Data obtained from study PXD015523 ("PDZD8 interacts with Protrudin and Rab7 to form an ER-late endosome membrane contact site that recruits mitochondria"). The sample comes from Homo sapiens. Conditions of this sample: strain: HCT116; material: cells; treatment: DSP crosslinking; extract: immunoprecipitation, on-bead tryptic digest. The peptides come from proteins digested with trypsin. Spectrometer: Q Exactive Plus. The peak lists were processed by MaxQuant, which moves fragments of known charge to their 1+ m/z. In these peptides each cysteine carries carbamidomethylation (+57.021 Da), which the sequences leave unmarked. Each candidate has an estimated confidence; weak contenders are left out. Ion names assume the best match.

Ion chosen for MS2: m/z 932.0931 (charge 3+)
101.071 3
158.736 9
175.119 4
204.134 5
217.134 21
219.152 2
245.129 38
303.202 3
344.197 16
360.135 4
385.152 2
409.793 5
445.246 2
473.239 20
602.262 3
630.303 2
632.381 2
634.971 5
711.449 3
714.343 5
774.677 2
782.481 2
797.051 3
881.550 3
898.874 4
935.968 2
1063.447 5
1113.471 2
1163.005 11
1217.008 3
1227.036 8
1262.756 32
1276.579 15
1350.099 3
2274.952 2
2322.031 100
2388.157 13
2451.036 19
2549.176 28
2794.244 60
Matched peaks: y2 (204.13) | y3 (303.20) | y15^2 (898.87) | y18^2 (1063.45) | y20 (2322.03) | b2 (245.13) | b3 (344.20) | b4 (473.24) | a2 (217.13) | a4 (445.25) | precursor (2794.24) | immonium Q (101.07)
Possible sequences:
* PFVEPVSIECGHSFCQECISQVGK: probable
Modifications: only the fixed ones | Precursor mass error: +0.5 ppm | Share of listed intensity explained: 59% | Bond coverage: 7 of 23 | Protein: E3 ubiquitin-protein ligase TRIM21 (TRIM21, P19474) | Location: 22-45 | Species: Homo sapiens | Specificity: one end was not made by the enzyme